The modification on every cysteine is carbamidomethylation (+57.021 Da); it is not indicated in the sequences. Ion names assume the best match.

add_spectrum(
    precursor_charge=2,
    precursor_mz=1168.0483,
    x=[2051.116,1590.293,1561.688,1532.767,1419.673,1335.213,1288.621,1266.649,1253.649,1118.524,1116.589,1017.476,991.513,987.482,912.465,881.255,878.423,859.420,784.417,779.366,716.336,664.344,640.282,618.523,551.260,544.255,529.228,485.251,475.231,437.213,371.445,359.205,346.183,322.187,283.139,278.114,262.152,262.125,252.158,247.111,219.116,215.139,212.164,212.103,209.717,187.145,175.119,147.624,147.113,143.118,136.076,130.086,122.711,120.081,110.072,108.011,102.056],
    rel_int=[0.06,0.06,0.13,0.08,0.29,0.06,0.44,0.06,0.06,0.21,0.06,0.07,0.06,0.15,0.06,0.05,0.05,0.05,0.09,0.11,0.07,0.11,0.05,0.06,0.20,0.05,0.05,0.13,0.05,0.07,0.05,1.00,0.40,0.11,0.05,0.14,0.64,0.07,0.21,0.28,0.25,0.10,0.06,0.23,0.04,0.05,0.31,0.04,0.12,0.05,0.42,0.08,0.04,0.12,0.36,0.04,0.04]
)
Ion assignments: 175.12 [y1 +R], 262.15 [y2 +S], 359.21 [y3 +P], 987.48 [y9], 1118.52 [y10 +M], 1288.62 [y12 +GL], 1419.67 [y13 +M], 1532.77 [y14 +L], 278.11 [b2 +YN], 640.28 [b5 +FNT], 551.26 [y10-NH3^2+], 346.18 [internal LMT], 120.08 [imm. F], 136.08 [imm. Y]
Shortlist:
#1 YNFNTYLMGLMTNNALDPSR	0.99
Modified residues: none; Error: +2.0 ppm; Backbone bonds with an ion: 10 of 19; Protein match: Uncharacterized protein (Tb06.4M18.340, Q584U7); Protein positions: 242-261; Organism: Trypanosoma brucei

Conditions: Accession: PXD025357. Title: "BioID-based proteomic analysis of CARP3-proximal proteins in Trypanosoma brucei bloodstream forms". Sampled organism(s): Trypanosoma brucei. Recorded for this sample: material: cells; time: bloodstream form. For digestion, trypsin was used. The data come from Q Exactive. The software merged each recognised isotope cluster into one peak at charge 1.